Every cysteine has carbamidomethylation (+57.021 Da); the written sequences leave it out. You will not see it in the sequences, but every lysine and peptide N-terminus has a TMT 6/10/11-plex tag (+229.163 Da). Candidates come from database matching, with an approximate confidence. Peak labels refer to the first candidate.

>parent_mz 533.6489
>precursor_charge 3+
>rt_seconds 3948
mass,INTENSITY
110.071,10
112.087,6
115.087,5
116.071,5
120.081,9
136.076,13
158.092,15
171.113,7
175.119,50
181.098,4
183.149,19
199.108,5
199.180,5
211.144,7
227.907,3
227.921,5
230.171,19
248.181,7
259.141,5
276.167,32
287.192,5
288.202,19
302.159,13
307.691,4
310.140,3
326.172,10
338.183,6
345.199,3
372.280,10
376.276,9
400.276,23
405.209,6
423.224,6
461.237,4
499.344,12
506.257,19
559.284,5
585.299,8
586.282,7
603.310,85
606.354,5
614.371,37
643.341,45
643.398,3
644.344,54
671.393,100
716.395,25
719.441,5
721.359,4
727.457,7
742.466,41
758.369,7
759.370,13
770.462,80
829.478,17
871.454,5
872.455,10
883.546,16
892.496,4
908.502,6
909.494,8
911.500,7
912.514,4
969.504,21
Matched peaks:
ion	m/z
imm. R-17	112.087
y1-17	158.092
int. PT-28	171.113
y1	175.119
int. PT-18	181.098
int. LP-28	183.149
int. PT	199.108
int. LP	211.144
whole tag	230.171
y2-17	259.141
y2	276.167
b1	287.192
y5^2	302.159
a2	372.280
b2	400.276
y3	405.209
b3	499.344
y4	506.257
y5-18	585.299
y5-17	586.282
y5	603.310
b4	614.371
a5	643.398
b5	671.393
y6	716.395
a6	742.466
b6	770.462
y7	829.478
b7	883.546
Leading candidate: GIVN[Deamidated]GVILPTETR, confident
Mods: deamidation on N4
Precursor mass error: +0.4 ppm
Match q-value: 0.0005
Source protein: Autophagy-related protein 2 homolog B (ATG2B, Q96BY7)
Position in protein: 1121-1133

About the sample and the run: The sample derives from Homo sapiens. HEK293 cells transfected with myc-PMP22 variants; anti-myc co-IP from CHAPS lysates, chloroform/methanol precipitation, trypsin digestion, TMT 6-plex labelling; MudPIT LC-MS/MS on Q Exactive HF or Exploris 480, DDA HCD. Sample details: strain: HEK293; material: cell lysate; treatment: anti-myc co-immunoprecipitation (PMP22 bait); extract: anti-myc immunoprecipitate; method: TMT 6-plex, MudPIT LC-MS/MS. The sample was digested using trypsin. The fragmentation method was HCD.